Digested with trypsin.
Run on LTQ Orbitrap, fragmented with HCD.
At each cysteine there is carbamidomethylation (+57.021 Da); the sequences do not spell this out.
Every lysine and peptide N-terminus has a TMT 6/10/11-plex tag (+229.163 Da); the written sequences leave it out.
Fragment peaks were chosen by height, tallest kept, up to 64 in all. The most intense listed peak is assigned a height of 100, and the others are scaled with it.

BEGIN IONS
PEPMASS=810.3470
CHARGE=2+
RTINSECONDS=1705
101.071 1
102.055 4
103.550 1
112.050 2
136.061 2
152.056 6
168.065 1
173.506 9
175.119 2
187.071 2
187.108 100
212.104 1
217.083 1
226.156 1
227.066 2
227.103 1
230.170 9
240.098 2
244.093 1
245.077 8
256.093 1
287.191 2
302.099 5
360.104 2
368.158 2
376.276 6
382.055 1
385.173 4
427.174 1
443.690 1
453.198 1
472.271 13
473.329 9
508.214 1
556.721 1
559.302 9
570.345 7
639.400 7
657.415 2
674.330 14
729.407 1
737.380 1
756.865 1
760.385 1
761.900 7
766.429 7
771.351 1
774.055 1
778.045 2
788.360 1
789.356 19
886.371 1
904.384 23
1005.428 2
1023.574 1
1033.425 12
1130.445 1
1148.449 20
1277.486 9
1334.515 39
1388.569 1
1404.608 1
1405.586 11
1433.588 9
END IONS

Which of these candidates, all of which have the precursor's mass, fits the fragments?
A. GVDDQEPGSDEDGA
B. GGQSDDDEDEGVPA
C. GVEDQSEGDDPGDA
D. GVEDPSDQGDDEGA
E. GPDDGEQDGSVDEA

Answer: B
Matching the b and y ions to the spectrum gives 1 for A, 12 for B, 1 for C, 1 for D and 1 for E.

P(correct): 99%
Annotated peaks:
- 187.108: y2
- 287.191: b1
- 472.271: b3
- 559.302: b4
- 674.330: b5
- 789.356: b6
- 904.384: b7
- 1033.425: b8
- 1148.449: b9
- 1277.486: b10
- 1334.515: b11
- 1433.588: b12
- 771.351: b6-H2O
- 886.371: b7-H2O
- 1130.445: b9-H2O
- 1005.428: a8
- 1405.586: a12
- 187.071: int. EG
- 217.083: int. DE-CO
- 227.066: int. DE-H2O
- 245.077: int. DE
- 302.099: int. DEG
- 360.104: int. DDE
- 101.071: Q immonium
- 102.055: E immonium
- 230.170: cleaved tag